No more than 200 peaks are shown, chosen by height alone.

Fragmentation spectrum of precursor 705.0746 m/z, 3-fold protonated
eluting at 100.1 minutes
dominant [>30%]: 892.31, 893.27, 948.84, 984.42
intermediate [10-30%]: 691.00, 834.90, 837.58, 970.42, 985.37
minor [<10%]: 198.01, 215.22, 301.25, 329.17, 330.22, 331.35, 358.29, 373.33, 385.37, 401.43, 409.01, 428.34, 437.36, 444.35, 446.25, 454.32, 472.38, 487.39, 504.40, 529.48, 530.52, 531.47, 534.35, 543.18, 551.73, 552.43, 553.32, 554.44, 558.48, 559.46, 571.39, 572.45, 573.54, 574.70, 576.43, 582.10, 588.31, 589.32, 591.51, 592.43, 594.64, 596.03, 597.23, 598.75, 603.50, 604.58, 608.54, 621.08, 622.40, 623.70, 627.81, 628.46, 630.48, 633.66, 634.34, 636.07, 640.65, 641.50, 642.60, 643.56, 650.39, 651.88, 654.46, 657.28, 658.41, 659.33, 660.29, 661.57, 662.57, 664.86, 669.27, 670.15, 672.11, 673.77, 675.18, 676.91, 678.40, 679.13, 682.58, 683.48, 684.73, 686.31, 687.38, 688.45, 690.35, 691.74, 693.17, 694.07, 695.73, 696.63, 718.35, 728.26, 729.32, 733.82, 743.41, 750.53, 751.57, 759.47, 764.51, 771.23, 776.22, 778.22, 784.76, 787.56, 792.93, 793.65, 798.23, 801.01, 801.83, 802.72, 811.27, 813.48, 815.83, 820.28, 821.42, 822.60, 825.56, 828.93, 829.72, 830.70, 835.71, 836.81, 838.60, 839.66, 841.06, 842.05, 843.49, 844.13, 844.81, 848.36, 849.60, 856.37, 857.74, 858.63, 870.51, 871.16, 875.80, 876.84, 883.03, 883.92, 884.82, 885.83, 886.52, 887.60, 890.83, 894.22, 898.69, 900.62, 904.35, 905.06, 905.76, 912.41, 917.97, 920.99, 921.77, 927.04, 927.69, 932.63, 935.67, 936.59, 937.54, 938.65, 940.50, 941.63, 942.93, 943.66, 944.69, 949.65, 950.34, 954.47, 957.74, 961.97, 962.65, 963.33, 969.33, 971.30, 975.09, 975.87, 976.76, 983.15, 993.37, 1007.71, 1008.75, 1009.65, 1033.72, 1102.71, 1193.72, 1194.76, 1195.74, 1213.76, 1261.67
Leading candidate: [+43.0058]-TAIVTGASRGIGRSIALDLAK (good, 85%); or anything else (speculative, 15%)
Modifications: carbamylation on the N-terminus; Formula: C90H161N29O29; Calculated monoisotopic mass: 2112.2015 Da; Explained intensity: 31%; Protein: 3-oxoacyl-[acyl-carrier-protein] reductase FabG (fabG, P51831); Residues: 6-26; Species: Bacillus subtilis; Precursor neutral mass: 2112.202 Da; Residues the ladder does not order: T1-I3, G6-R13, S14-D18
Fragment annotation:
329.17: b(3)
331.35: y(3)
642.60: b(13)²⁺
792.93: y(16)²⁺
843.49: y(17)²⁺
892.31: b(18)²⁺
948.84: b(19)²⁺
984.42: b(20)²⁺

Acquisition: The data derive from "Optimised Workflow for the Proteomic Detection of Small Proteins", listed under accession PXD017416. organism=Bacillus subtilis subsp. subtilis str. 168. Experimental condition: strain: 168 trp+; material: cells; extract: Lys-C digest; method: LTQ Orbitrap Elite, CID. Fragment ions were generated by CID. MS2 resolution: low (0.5 m/z tolerance).